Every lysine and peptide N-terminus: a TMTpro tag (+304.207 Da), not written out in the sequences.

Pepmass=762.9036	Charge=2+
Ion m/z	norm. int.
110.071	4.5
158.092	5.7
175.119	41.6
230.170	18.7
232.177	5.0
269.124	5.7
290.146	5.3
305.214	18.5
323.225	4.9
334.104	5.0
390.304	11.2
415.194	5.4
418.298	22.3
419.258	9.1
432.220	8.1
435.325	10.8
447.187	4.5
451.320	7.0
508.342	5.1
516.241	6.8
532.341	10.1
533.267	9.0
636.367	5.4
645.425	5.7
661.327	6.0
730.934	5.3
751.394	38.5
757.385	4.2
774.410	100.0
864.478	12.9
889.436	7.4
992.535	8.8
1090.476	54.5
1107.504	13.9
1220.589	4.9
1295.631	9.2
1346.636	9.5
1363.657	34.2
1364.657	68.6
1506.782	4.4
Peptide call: IW(+31.99)DLQTGAER
P(correct): 90%
Molecular formula: C60[13C]7H106N16[15N]2O22
Calculated mass: 1523.7905 Da
Precursor error: +1.4 ppm
Explained intensity: 63%
Source protein: Coronin-7 (Coro7, Q9D2V7)
Residues: 618-627
Taxon: Mus musculus
Measured neutral mass: 1523.793 Da
Order not fixed by the main ion series: G7-E9
Peak identities: [(158.092, "y(1)-NH3"), (175.119, "y(1)"), (305.214, "cleaved tag"), (334.104, "internal W(+31.99)D"), (390.304, "a(1)"), (415.194, "y(4)-NH3"), (418.298, "b(1)"), (432.220, "y(4)"), (447.187, "internal W(+31.99)DL"), (516.241, "y(5)-NH3"), (533.267, "y(5)"), (636.367, "b(2)"), (661.327, "y(6)"), (751.394, "b(3)"), (757.385, "y(7)-NH3"), (774.410, "y(7)"), (864.478, "b(4)"), (889.436, "y(8)"), (992.535, "b(5)"), (1090.476, "y(9)-NH3"), (1107.504, "y(9)")]

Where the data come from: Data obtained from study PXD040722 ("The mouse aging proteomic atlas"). The sample derives from Mus musculus. Proteins were subjected to digestion with trypsin. These spectra were measured on Orbitrap Fusion Lumos.